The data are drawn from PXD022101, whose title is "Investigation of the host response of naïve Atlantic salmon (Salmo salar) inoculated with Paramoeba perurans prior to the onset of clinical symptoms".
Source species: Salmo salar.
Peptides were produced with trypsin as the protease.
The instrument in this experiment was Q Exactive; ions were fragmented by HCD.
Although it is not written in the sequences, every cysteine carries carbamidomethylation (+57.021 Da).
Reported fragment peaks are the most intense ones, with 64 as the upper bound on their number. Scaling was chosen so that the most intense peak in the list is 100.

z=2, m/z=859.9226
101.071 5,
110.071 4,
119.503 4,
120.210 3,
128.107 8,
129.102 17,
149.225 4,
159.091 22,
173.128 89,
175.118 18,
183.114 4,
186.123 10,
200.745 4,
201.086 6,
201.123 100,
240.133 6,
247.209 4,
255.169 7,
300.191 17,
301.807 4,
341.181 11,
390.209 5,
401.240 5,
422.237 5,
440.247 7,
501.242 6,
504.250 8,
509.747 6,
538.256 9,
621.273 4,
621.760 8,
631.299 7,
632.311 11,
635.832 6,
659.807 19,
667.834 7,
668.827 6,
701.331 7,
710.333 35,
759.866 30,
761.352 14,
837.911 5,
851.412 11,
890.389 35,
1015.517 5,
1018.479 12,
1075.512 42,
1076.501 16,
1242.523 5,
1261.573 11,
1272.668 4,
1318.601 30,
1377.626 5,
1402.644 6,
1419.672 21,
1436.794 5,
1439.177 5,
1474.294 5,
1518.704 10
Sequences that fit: {"TVVTGWGKEEQNSQR": 0.99}
PTMs: none
Calculated monoisotopic mass: 1717.8384 Da
Precursor error: -4.5 ppm
Bonds covered: 12 of 14
Protein match: Vitamin K-dependent protein C (proc, A0A1S3LUK3)
Taxon: Salmo salar
Explained peaks:
101.071 5 imm Q,
110.071 4 unknown,
119.503 4 unknown,
120.210 3 unknown,
128.107 8 unknown,
129.102 17 unknown,
149.225 4 unknown,
159.091 22 imm W,
173.128 89 a2,
175.118 18 y1,
183.114 4 b2-H2O,
186.123 10 internal GK,
200.745 4 unknown,
201.086 6 unknown,
201.123 100 b2,
240.133 6 unknown,
247.209 4 unknown,
255.169 7 unknown,
300.191 17 b3,
301.807 4 unknown,
341.181 11 unknown,
390.209 5 y3,
401.240 5 b4,
422.237 5 unknown,
440.247 7 b5-H2O,
501.242 6 y8-NH3^2,
504.250 8 y4,
509.747 6 y8^2,
538.256 9 y9^2,
621.273 4 unknown,
621.760 8 unknown,
631.299 7 y10^2,
632.311 11 y5,
635.832 6 unknown,
659.807 19 y11^2,
667.834 7 unknown,
668.827 6 unknown,
701.331 7 y12-H2O^2,
710.333 35 y12^2,
759.866 30 y13^2,
761.352 14 y6,
837.911 5 unknown,
851.412 11 prec-NH3^2,
890.389 35 y7,
1015.517 5 unknown,
1018.479 12 y8,
1075.512 42 y9,
1076.501 16 unknown,
1242.523 5 unknown,
1261.573 11 y10,
1272.668 4 unknown,
1318.601 30 y11,
1377.626 5 unknown,
1402.644 6 y12-NH3,
1419.672 21 y12,
1436.794 5 unknown,
1439.177 5 unknown,
1474.294 5 unknown,
1518.704 10 y13